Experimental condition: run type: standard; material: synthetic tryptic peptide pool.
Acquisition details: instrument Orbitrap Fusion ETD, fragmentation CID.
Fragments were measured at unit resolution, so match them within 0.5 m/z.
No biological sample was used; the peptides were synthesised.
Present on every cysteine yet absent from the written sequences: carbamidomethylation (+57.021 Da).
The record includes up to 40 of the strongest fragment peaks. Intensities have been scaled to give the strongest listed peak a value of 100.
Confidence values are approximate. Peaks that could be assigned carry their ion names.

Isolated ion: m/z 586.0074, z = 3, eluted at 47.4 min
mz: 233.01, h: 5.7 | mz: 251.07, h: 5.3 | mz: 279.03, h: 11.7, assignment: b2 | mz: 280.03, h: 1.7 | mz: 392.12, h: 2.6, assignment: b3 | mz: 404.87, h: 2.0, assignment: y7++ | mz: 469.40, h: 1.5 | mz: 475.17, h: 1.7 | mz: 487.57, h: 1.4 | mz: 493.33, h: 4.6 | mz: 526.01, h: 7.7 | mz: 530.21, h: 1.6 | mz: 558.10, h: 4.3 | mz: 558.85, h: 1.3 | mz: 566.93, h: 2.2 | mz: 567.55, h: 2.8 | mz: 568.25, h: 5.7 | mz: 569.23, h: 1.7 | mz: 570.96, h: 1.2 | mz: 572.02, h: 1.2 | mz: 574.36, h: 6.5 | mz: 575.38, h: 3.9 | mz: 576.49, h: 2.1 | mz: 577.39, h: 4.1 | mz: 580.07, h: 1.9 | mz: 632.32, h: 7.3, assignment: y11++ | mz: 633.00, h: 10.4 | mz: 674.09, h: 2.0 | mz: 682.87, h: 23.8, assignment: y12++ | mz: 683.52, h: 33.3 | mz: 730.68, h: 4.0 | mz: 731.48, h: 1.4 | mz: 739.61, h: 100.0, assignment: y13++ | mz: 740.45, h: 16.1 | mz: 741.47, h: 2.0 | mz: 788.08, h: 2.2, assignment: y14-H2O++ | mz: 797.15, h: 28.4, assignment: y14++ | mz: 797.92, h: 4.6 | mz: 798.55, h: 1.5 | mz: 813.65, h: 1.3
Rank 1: YDITNVLEGIHLIKK
Estimated confidence: confident, 99%
Alternative assignments: none
PTMs: none | Precursor mass error: +4.2 ppm | Backbone bonds with an ion: 5 of 14 | Cleavage: one end was not made by the enzyme | Stretches of unproven order: N5-E8, G9-K15